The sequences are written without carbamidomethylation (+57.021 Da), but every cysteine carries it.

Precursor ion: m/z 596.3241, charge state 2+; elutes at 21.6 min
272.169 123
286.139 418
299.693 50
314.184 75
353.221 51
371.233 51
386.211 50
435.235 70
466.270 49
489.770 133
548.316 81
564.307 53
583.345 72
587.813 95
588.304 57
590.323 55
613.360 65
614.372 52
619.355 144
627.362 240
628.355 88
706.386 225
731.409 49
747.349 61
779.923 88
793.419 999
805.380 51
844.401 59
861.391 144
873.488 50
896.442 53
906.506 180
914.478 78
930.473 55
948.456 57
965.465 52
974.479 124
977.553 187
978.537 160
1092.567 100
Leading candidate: VDALSSALYPR, 0.50; alternatively VDAISSALYPR, 0.50
The sequence fits with Ile and with Leu.
Measured neutral mass: 1190.634 Da
Peak annotations (first sequence):
793.42,y7
286.14,b3
706.39,y6
906.51,y8
619.36,y5
272.17,y2
1092.57,y10
587.81,precursor-NH3²⁺
548.32,y4
435.24,y3

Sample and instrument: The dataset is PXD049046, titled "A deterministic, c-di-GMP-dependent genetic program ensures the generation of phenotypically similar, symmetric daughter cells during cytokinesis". The sample originates from Myxococcus xanthus. Conditions of this sample: material: cells; treatment: biotin 100 µM and cephalexin 35 µg/ml; time: 4 h; medium: 1% CTT liquid medium; extract: streptavidin enrichment of biotinylated proteins, on-bead tryptic digest. Digestion enzyme: trypsin. Run on Orbitrap Exploris 480, fragmented with HCD.